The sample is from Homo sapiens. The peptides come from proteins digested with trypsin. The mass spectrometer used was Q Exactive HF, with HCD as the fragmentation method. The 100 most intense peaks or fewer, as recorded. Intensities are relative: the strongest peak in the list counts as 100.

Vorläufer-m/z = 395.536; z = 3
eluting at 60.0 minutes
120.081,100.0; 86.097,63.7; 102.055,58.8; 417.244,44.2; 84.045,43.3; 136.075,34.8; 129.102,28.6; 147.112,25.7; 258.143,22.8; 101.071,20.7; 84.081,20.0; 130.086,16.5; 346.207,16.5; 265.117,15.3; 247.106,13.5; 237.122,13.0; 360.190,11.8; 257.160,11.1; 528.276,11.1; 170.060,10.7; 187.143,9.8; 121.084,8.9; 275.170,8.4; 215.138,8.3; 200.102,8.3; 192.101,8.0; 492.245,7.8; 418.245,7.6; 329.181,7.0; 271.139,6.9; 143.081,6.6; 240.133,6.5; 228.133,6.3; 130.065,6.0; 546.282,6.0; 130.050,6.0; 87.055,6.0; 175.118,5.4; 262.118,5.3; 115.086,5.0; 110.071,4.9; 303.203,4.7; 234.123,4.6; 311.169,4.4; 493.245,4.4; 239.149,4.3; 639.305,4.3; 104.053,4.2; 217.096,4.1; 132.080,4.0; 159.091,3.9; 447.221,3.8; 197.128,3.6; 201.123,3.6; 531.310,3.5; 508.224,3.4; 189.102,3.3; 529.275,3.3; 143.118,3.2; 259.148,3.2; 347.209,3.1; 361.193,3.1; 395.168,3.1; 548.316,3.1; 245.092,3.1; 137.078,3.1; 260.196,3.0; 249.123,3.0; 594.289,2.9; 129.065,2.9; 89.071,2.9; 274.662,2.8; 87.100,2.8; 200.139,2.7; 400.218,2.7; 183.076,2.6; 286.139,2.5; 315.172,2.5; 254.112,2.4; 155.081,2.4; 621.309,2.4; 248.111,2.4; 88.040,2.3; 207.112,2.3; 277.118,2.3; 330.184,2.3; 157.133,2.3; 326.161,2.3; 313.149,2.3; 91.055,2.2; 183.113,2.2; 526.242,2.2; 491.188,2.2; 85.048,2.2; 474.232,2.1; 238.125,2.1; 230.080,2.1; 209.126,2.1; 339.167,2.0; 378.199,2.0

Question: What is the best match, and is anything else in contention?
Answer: YTLNFEAAQK (prob. 99%)

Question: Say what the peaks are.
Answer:
147.11	y1
275.17	y2
346.21	y3
417.24	y4
209.13	y4++
546.28	y5
265.12	b2
378.20	b3
492.25	b4
639.31	b5
129.10	y1-H2O
130.09	y1-NH3
257.16	y2-H2O
258.14	y2-NH3
329.18	y3-NH3
400.22	y4-NH3
528.28	y5-H2O
247.11	b2-H2O
360.19	b3-H2O
474.23	b4-H2O
237.12	a2
115.09	AA-CO internal
143.08	AA internal
187.14	TL-CO internal
197.13	TL-H2O internal
200.10	AQ internal
200.14	LN-CO internal
215.14	TL internal
228.13	LN internal
234.12	NF-CO internal
249.12	FE-CO internal
262.12	NF internal
271.14	AAQ internal
277.12	FE internal
84.05	imm. E-H2O
84.08	imm. K-NH3
86.10	imm. L/I
87.06	imm. N
101.07	imm. Q
102.06	imm. E
120.08	imm. F
136.08	imm. Y
85.05	imm. E-H2O iso1
87.10	imm. L/I iso1
121.08	imm. F iso1
137.08	imm. Y iso1
238.13	a2 iso1
248.11	b2-H2O iso1
259.15	y2-NH3 iso1
330.18	y3-NH3 iso1
347.21	y3 iso1
361.19	b3-H2O iso1
418.25	y4 iso1
493.25	b4 iso1
529.28	y5-H2O iso1

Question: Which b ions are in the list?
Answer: b2, b3, b4 and b5.